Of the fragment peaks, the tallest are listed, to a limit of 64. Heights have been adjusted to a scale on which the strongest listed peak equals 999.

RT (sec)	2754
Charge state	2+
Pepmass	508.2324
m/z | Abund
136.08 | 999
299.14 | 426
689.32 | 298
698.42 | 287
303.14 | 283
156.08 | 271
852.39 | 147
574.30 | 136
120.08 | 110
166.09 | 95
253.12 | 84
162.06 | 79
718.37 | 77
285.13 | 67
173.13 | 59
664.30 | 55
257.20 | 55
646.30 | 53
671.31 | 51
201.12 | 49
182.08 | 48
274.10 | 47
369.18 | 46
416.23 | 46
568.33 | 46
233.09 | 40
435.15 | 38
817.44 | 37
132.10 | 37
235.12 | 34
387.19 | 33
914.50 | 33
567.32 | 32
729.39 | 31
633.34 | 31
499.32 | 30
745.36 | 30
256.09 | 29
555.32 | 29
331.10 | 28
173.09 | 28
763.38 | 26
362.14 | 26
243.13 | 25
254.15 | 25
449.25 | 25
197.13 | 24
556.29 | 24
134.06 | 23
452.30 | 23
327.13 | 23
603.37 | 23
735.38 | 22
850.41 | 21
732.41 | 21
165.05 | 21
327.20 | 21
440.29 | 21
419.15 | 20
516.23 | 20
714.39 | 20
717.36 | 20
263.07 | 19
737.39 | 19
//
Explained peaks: 156.08 (y1 +H); 303.14 (y2 +F); 416.23 (y3 +I); 574.30 (y5 +GT); 689.32 (y6 +D); 852.39 (y7 +Y); 327.13 (b2 +YY); 285.13 (y2-H2O); 556.29 (y5-H2O); 671.31 (y6-H2O); 299.14 (a2); 256.09 (internal DGT-H2O); 274.10 (internal DGT); 387.19 (internal DGTI); 136.08 (imm Y)
Peptide matches:
* YYDGTIFH - secure, 99%
Elemental formula: C49H62N10O14
Precursor error: +5.5 ppm
Intensity explained: 58%
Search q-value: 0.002
Measured neutral mass: 1014.450 Da
Residues whose order the peaks leave open: G4-T5

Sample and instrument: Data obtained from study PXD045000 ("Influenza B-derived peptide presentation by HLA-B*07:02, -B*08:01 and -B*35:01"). The biological material was derived from Homo sapiens. The sample: strain: C1R.B*35:01; material: B-lymphoblastoid cells; genotype: transfected with HLA-B*35:01; treatment: uninfected; extract: HLA class I peptides immunopurified with W6/32 antibody; fraction: pool 7. No protease digestion was performed before the peptides were measured. Analysis was carried out on Q Exactive.